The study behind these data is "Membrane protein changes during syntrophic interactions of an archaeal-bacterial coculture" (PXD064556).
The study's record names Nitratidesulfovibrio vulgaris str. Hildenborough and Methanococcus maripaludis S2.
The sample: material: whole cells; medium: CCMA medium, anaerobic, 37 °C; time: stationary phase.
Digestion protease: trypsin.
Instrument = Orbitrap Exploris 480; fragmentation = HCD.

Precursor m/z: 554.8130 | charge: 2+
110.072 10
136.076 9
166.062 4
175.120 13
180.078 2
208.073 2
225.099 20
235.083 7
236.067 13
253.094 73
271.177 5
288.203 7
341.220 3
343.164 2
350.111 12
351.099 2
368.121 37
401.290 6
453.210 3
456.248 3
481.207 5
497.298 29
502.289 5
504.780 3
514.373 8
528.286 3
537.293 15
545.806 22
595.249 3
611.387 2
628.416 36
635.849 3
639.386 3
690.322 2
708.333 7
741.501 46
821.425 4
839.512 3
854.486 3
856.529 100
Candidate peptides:
  DHDINLILR (prob. 99%)
Modified residues: none; Calculated monoisotopic mass: 1107.6037 Da; Mass error: +7.0 ppm; Share of listed intensity explained: 87%; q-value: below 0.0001; Protein match: Phosphate acetyltransferase (pta, Q726S7); Taxon: Nitratidesulfovibrio vulgaris; Neutral mass: 1107.611 Da; Order taken from the database: none
Peak identities: 110.07 [immonium H] | 175.12 [y1] | 225.10 [a2] | 235.08 [b2-H2O] | 253.09 [b2] | 271.18 [y2-NH3] | 288.20 [y2] | 341.22 [int INL] | 343.16 [int DIN] | 350.11 [b3-H2O] | 368.12 [b3] | 401.29 [y3] | 453.21 [a4] | 456.25 [int DINL] | 481.21 [b4] | 497.30 [y8 2+] | 514.37 [y4] | 545.81 [parent-H2O 2+] | 595.25 [b5] | 611.39 [y5-NH3] | 628.42 [y5] | 690.32 [b6-H2O] | 708.33 [b6] | 741.50 [y6] | 821.43 [b7] | 856.53 [y7]